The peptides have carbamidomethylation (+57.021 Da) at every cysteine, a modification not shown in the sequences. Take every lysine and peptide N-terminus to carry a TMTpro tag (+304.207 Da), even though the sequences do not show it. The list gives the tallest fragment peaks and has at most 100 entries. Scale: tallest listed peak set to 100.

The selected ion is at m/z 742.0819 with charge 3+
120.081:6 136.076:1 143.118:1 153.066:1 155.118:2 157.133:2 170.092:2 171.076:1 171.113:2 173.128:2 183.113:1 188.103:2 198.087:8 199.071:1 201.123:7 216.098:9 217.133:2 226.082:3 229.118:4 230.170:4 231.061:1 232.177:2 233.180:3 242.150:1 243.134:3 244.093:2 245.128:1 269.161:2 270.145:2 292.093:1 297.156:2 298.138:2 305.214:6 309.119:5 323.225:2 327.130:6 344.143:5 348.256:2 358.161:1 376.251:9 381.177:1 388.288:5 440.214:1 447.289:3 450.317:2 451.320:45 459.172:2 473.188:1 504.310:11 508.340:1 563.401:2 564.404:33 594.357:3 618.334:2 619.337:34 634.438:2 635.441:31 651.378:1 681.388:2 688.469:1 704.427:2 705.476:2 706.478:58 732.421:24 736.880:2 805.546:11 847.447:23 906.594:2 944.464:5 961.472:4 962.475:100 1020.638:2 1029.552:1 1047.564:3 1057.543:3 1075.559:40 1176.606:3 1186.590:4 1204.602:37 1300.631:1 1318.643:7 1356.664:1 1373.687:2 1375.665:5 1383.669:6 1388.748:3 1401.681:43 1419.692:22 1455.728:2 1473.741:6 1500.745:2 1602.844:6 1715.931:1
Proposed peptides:
1) AQDLDDLENTVAALK	99%
Monoisotopic mass: 2223.2244 Da; Error: -0.2 ppm; Backbone bonds with an ion: 14 of 14; From protein: Leucine zipper transcription factor-like protein 1 (Lztfl1, Q562C6); Location: 205-219; Taxon: Rattus norvegicus; Neutral mass: 2223.224 Da; Stretches of unproven order: none
Identified fragments:
- internal VA-CO, 143.118
- internal VA, 171.113
- internal TV-CO, 173.128
- internal TV-H2O, 183.113
- internal NT-CO, 188.103
- internal NT-H2O, 198.087
- internal TV, 201.123
- internal NT, 216.098
- internal DL, 229.118
- internal DD, 231.061
- internal VAA, 242.150
- internal LE, 243.134
- internal QD, 244.093
- intact tag, 305.214
- internal DLD, 344.143
- a1, 348.256
- internal DLE, 358.161
- b1, 376.251
- y1, 451.320
- internal DLDD, 459.172
- internal DDLE, 473.188
- b2, 504.310
- y2, 564.404
- b3, 619.337
- y3, 635.441
- y4-H2O, 688.469
- a4, 704.427
- y4, 706.478
- b4, 732.421
- y5, 805.546
- b5, 847.447
- y6, 906.594
- b6-H2O, 944.464
- b6, 962.475
- y7, 1020.638
- a7, 1047.564
- b7-H2O, 1057.543
- b7, 1075.559
- a8, 1176.606
- b8-H2O, 1186.590
- b8, 1204.602
- b9-H2O, 1300.631
- b9, 1318.643
- b10-H2O, 1401.681
- b10, 1419.692
- b11-H2O, 1500.745

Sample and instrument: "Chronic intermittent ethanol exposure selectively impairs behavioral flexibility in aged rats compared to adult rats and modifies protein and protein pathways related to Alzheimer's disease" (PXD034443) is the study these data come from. The sample analysed here came from Rattus norvegicus. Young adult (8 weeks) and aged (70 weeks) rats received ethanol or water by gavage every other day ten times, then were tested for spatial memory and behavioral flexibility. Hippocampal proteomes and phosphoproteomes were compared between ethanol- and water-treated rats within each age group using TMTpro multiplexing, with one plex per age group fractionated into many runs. Enzymatic digestion was performed using trypsin. Measured on Q Exactive HF.